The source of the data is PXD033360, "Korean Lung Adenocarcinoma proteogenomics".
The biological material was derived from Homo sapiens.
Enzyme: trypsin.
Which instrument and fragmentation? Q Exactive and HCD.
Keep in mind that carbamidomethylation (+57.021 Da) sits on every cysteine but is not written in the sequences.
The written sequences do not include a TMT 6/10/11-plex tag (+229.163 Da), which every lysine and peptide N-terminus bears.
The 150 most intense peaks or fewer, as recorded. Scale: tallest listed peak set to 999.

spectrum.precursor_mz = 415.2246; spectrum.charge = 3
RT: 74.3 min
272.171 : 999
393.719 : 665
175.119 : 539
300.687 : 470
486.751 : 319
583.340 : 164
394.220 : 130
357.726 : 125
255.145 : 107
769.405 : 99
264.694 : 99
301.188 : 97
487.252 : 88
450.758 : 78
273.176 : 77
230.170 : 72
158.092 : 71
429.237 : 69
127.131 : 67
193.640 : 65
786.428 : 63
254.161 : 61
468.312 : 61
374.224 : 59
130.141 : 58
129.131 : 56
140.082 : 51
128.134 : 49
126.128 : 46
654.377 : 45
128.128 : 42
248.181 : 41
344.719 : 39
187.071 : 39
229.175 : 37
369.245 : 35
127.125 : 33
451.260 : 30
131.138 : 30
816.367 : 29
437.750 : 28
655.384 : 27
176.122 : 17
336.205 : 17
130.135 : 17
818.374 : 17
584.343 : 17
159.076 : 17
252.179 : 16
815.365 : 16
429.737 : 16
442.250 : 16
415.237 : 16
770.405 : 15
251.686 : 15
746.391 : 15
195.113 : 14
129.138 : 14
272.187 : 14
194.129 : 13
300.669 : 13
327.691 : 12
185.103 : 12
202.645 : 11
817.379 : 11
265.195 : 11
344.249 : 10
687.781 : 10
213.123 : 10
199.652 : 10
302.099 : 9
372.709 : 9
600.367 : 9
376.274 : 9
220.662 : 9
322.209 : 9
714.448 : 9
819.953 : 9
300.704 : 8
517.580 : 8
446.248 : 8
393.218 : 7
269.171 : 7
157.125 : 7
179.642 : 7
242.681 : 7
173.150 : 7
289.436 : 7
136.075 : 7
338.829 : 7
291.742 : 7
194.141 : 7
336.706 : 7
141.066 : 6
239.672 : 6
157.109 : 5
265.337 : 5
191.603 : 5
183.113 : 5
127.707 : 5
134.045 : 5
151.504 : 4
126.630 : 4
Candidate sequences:
  RVDADADPR [near certain]
Chemical formula: C48[13C]4H87N16[15N]O18
Monoisotopic mass: 1242.6520 Da
Error: +0.0 ppm
Intensity explained: 82%
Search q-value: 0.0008
Protein: Monocyte differentiation antigen CD14 (CD14, P08571)
Organism: Homo sapiens
Order not shown by the fragments: V2-D3
Annotation: y1 = 175.119, y2 = 272.171, b1²⁺ = 193.640, b3 = 600.367, b3²⁺ = 300.687, b4²⁺ = 336.205, b5 = 786.428, b5²⁺ = 393.719, b6²⁺ = 429.237, b7²⁺ = 486.751, y1-H2O = 157.109, y1-NH3 = 158.092, y2-H2O = 254.161, y2-NH3 = 255.145, b2-NH3 = 468.312, b3-NH3 = 583.340, b4-NH3 = 654.377, b4-NH3²⁺ = 327.691, b5-NH3 = 769.405, internal-DA-CO = 159.076, internal-DA = 187.071, internal-DAD = 302.099, cleaved tag = 230.170, reporter ion = 126.128, reporter ion = 127.125, reporter ion = 127.131, reporter ion = 128.128, reporter ion = 128.134, reporter ion = 129.131, reporter ion = 129.138, reporter ion = 130.135, reporter ion = 130.141, reporter ion = 131.138, y1 13C = 176.122, b1²⁺ 13C = 194.141, y2 13C = 273.176, b3²⁺ 13C = 301.188, b4²⁺ 13C = 336.706, b5²⁺ 13C = 394.220, b6²⁺ 13C = 429.737, b7²⁺ 13C = 487.252, b3-NH3 13C = 584.343, b4-NH3 13C = 655.384, b5-NH3 13C = 770.405